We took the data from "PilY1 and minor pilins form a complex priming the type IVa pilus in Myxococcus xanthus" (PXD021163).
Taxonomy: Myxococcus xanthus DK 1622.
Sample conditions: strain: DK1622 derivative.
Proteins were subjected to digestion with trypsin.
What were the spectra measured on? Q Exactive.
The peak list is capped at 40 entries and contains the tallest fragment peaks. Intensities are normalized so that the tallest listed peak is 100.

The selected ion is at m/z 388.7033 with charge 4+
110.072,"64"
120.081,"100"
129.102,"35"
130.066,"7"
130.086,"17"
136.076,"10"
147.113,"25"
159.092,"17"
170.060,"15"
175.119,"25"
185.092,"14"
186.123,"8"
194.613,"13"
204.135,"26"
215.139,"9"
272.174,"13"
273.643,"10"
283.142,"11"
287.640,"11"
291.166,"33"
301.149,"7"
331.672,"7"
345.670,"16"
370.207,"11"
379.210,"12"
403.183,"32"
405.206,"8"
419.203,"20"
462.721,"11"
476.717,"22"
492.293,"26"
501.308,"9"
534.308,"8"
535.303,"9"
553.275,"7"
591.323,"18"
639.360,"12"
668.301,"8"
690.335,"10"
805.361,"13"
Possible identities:
  DPSRPDHFVLPSGK | 0.99
Mods: none; Theoretical neutral mass: 1550.7841 Da; Mass error: -0.0 ppm; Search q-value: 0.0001; Protein match: Suppressor of fused-like domain-containing protein (MXAN_0315, Q1DFH8); Location: 168-181; Neutral mass: 1550.784 Da
Peak assignments:
  110.072 immonium H
  120.081 immonium F
  129.102 y1-H2O
  130.086 y1-NH3
  147.113 y1
  185.092 a2
  186.123 y2-H2O
  194.613 y4²⁺
  204.135 y2
  291.166 y3
  370.207 y4-H2O
  403.183 b7²⁺
  476.717 b8²⁺
  501.308 y5
  553.275 b5
  668.301 b6
  690.335 int(PSRPDH)
  805.361 b7